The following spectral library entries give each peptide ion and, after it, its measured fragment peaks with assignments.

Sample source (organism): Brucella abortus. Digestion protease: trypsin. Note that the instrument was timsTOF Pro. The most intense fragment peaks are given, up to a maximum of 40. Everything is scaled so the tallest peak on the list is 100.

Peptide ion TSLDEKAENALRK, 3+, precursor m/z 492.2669
239.143/12
303.222/17
369.178/13
397.672/21
399.598/14
416.301/15 <y3>
428.895/39
458.587/28 <y12^3+>
460.913/17
461.750/13
487.337/36 <y4>
498.782/17
523.265/45
524.773/14
570.296/20
573.283/14
578.310/32 <y10-H2O^2+>
584.340/18
587.313/72 <y10^2+>
587.344/13
601.377/34 <y5>
614.316/21
623.834/13
635.856/15
639.838/22
639.891/14
643.860/68 <y11^2+>
648.847/16
679.363/29
687.371/100 <y12^2+>
730.423/64 <y6>
732.407/17
797.401/12
801.460/99 <y7>
929.550/19 <y8>
929.567/38
1040.587/48 <y9-H2O>
1058.592/51 <y9>
1287.713/82
1374.747/63
Reliability: 99%

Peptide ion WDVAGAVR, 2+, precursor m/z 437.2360
251.152/22
256.655/21
275.191/19
284.190/19
285.087/25
286.083/45
286.091/36
302.106/19
303.084/15
303.123/19
322.189/16
341.804/16
344.197/21 <y7^2+>
357.167/16
372.156/12
402.245/63 <y4>
403.160/15
412.228/12
441.243/11
444.225/13
457.266/15
458.228/13
473.288/91 <y5>
504.268/20
519.274/14
548.280/17
572.347/11 <y6>
573.363/11
574.358/32
601.307/13
610.346/16
632.347/15
638.350/12
648.343/16
649.339/21
661.339/13
687.376/100 <y7>
692.346/13
700.378/19
704.302/14
Reliability: 90%

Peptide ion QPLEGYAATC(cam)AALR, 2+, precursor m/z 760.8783
285.136/4
288.205/4 <y2>
386.127/3
423.228/4
430.280/4 <y4>
441.662/3
442.205/3
459.194/4
508.237/10 <b5-NH3>
537.738/3
538.244/3
557.230/6
577.305/4
582.228/4
590.308/11 <y5>
622.814/4
623.314/5
625.299/4
628.796/4
639.823/4 <y12-NH3^2+>
642.325/8
643.311/4
671.312/9 <b6-NH3>
688.324/6 <b6>
689.323/6
691.353/10 <y6>
697.355/3
742.342/4 <b7-NH3>
743.873/5
763.401/8
833.428/20 <y8>
965.469/17
996.501/5 <y9>
1053.508/17 <y10>
1125.548/3
1238.572/4
1239.557/4
1239.599/3
1502.749/100
1522.708/53
Reliability: 99%

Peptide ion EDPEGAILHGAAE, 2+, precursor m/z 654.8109
223.154/3
294.120/3
325.126/4
329.196/5
432.235/4
438.234/3
443.958/4
464.302/4
473.740/3
484.221/9 <y5>
491.727/4
494.977/3
499.249/3
509.705/3
510.181/3 <b5-H2O>
523.773/4 <y11-H2O^2+>
533.256/3
534.743/8
553.232/5
566.301/3
571.298/3
597.297/8 <y6>
601.781/4
605.773/3
608.801/3
619.322/4
620.357/5
629.777/3
632.845/3
642.357/3
645.866/3
646.268/3
646.329/4
656.668/4
710.375/4 <y7>
794.337/4
838.441/9 <y9>
917.474/9
967.501/4 <y10>
1064.542/100 <y11>
Reliability: 99%